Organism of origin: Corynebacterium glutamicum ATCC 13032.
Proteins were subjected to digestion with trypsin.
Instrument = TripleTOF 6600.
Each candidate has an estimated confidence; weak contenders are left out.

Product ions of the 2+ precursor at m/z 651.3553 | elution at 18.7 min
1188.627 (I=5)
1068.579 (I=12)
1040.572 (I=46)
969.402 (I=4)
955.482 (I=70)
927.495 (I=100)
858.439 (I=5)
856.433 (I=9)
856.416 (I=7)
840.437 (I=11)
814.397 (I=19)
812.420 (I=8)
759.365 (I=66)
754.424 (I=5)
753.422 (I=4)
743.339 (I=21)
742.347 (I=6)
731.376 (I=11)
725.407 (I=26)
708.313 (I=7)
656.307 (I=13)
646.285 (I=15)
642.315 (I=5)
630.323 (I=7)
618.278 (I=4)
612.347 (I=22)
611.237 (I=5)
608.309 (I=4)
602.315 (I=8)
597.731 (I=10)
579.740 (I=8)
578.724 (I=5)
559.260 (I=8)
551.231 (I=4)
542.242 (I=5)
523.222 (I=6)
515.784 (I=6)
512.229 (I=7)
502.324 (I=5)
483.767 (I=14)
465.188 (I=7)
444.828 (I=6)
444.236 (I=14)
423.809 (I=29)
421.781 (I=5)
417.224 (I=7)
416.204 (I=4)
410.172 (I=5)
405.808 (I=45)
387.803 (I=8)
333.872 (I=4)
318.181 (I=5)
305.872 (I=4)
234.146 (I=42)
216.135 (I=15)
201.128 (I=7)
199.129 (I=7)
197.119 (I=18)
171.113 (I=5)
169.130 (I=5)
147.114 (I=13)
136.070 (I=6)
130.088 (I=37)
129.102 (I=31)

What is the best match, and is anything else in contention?
1. LSDGRTEPVISK, 0.98

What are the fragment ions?
927.495	a9+
955.482	b9+
759.365	b7+
1040.572	a10+
234.146	y2+
130.088	y1-NH3+
129.102	y1-H2O+
216.135	y2-H2O+
147.114	y1+
1068.579	b10+
731.376	a7+
630.323	b6+
856.416	b8+
742.347	b7-NH3+
1188.627	y11+

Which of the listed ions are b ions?
b6, b7, b8, b9 and b10.

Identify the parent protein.
Carbonic anhydrase (Cgl2670, Q8NMA8), residues 193 to 204.